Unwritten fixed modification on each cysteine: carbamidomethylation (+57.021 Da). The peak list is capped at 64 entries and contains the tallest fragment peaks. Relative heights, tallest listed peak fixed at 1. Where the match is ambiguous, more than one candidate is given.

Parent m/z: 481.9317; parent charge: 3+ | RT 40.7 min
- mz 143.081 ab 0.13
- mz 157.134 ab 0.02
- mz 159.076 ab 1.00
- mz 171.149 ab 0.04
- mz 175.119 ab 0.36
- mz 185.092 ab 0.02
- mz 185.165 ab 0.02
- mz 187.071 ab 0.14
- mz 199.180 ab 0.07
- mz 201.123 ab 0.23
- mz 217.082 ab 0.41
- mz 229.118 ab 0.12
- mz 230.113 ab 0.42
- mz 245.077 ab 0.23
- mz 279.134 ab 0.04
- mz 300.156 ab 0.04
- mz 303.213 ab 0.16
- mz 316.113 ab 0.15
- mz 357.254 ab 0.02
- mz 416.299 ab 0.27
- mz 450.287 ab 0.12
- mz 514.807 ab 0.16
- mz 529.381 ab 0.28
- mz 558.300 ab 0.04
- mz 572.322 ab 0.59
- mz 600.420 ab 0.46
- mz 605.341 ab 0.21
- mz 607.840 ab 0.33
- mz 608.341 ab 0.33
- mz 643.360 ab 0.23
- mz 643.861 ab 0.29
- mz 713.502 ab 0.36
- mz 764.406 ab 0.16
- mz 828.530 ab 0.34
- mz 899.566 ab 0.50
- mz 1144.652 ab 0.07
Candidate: SAAAN[Deamidated]EADLALIKR - 99%
Formula: C61H106N18O22 | Precursor mass error: +0.3 ppm | Backbone bonds with an ion: 12 of 13 | Order taken from the database: S1-A2
Peak labels:
- mz 143.081 ab 0.13 id internal-AA
- mz 157.134 ab 0.02 id unknown
- mz 159.076 ab 1.00 id b2
- mz 171.149 ab 0.04 id unknown
- mz 175.119 ab 0.36 id y1
- mz 185.092 ab 0.02 id unknown
- mz 185.165 ab 0.02 id unknown
- mz 187.071 ab 0.14 id internal-AN[Deamidated]
- mz 199.180 ab 0.07 id unknown
- mz 201.123 ab 0.23 id internal-DL-28
- mz 217.082 ab 0.41 id internal-N[Deamidated]E-28
- mz 229.118 ab 0.12 id internal-DL
- mz 230.113 ab 0.42 id b3
- mz 245.077 ab 0.23 id internal-N[Deamidated]E
- mz 279.134 ab 0.04 id unknown
- mz 300.156 ab 0.04 id internal-ADL
- mz 303.213 ab 0.16 id y2
- mz 316.113 ab 0.15 id internal-AN[Deamidated]E
- mz 357.254 ab 0.02 id y6^2
- mz 416.299 ab 0.27 id y3
- mz 450.287 ab 0.12 id y8^2
- mz 514.807 ab 0.16 id y9^2
- mz 529.381 ab 0.28 id y4
- mz 558.300 ab 0.04 id unknown
- mz 572.322 ab 0.59 id y10^2
- mz 600.420 ab 0.46 id y5
- mz 605.341 ab 0.21 id unknown
- mz 607.840 ab 0.33 id y11^2
- mz 608.341 ab 0.33 id y11^2 13C
- mz 643.360 ab 0.23 id y12^2
- mz 643.861 ab 0.29 id y12^2 13C
- mz 713.502 ab 0.36 id y6
- mz 764.406 ab 0.16 id unknown
- mz 828.530 ab 0.34 id y7
- mz 899.566 ab 0.50 id y8
- mz 1144.652 ab 0.07 id unknown

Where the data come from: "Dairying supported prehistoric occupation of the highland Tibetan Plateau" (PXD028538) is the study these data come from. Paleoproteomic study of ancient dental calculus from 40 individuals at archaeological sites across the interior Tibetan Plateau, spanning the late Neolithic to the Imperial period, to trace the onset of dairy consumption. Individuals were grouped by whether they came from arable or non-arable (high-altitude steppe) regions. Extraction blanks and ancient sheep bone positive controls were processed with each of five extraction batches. Sample conditions: extract: SP3 protein extraction, tryptic peptides. Peptides were produced with trypsin as the protease. Instrument for these spectra: Q Exactive.